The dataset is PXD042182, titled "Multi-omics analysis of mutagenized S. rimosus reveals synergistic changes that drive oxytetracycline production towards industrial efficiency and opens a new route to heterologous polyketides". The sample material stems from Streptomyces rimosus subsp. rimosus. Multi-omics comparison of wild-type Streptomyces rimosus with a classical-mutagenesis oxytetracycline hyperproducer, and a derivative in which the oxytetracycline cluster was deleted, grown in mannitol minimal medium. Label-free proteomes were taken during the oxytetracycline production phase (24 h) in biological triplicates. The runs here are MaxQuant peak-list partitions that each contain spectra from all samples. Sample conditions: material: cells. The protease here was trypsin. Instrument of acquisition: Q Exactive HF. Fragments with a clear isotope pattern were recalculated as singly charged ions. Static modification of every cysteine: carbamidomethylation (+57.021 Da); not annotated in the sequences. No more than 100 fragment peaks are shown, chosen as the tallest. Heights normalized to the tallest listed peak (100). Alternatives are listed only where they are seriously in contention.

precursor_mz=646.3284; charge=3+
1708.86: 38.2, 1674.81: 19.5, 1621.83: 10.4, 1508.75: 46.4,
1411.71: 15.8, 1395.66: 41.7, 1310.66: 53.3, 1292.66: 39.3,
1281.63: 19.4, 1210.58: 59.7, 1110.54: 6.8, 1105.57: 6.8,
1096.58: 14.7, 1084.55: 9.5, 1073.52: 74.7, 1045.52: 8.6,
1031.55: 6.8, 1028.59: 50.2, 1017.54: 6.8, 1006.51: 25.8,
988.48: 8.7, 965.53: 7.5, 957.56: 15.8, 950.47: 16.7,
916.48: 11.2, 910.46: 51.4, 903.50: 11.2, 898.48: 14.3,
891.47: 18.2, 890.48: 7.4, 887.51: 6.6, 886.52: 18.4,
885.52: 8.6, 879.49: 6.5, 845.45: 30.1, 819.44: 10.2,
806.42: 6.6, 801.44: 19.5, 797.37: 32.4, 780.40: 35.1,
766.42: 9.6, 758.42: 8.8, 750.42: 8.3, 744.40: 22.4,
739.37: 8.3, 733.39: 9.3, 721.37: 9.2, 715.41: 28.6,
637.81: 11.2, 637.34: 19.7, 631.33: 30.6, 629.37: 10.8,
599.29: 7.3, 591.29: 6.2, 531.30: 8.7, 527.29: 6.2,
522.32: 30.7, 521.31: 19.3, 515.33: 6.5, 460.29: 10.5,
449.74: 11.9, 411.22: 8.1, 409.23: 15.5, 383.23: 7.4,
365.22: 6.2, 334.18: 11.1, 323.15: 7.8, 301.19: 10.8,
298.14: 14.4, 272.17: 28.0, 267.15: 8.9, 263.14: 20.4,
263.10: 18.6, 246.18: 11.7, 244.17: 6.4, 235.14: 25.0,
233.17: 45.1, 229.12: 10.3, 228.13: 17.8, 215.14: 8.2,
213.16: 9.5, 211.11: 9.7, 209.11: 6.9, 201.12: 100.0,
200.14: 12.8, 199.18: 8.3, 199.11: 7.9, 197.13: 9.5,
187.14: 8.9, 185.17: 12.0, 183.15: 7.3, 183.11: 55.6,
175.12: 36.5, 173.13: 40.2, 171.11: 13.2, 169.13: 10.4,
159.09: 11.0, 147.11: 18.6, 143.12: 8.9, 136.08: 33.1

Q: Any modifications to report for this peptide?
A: None.

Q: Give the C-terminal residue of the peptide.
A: R (arginine).

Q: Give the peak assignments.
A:
- 136.08: imm(Y)
- 175.12: y1
- 201.12: a2
- 211.11: b2-H2O
- 229.12: b2
- 272.17: y2
- 298.14: b3-H2O
- 323.15: int(NAH)
- 409.23: y3
- 411.22: b4-H2O
- 522.32: y4
- 637.34: y5
- 797.37: y6
- 910.46: y7
- 1073.52: y8
- 1210.58: y9
- 1281.63: y10
- 1395.66: y11
- 1508.75: y12
- 1621.83: y13
- 1708.86: y14

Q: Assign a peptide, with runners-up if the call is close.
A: EVSLINAHYICDIHPR
Est. probability: 99%

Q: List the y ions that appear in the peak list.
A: y1, y2, y3, y4, y5, y6, y7, y8, y9, y10, y11, y12, y13 and y14.

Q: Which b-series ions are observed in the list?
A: b2.

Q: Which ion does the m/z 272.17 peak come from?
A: Assignment for m/z 272.17: y2, i.e. the last 2 residues (PR), charge 1+.